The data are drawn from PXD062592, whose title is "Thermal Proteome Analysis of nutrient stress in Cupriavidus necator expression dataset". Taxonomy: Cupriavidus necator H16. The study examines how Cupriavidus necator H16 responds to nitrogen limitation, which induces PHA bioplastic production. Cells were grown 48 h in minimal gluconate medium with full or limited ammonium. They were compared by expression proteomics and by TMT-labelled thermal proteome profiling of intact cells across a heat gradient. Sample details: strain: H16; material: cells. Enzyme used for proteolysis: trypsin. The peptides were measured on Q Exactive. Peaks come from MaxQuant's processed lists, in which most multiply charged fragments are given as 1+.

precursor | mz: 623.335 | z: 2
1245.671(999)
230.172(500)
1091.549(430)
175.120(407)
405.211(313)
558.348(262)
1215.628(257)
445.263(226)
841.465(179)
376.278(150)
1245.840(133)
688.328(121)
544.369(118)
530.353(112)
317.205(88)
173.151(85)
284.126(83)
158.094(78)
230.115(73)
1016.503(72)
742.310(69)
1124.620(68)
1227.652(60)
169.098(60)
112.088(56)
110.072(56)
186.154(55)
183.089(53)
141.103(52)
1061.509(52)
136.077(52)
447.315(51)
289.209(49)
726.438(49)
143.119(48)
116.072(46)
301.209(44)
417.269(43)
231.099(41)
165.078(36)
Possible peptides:
1. (+229.16)-SQLPADTER	firm
Elemental formula: C49[13C]4H89N14[15N]O19
Monoisotopic mass: 1244.6564 Da
Cleavages seen: 6 of 8
Protein's organism: Cupriavidus necator
Order not fixed by the main ion series: P4-A5, T7-E8
Peak labels:
175.120,y1
405.211,y3
688.328,y6
317.205,b1
445.263,b2
558.348,b3
726.438,b5
841.465,b6
158.094,y1-NH3
289.209,a1
417.269,a2
530.353,a3
1245.671,parent
284.126,int PAD
112.088,R-NH3 immonium
230.172,cleaved tag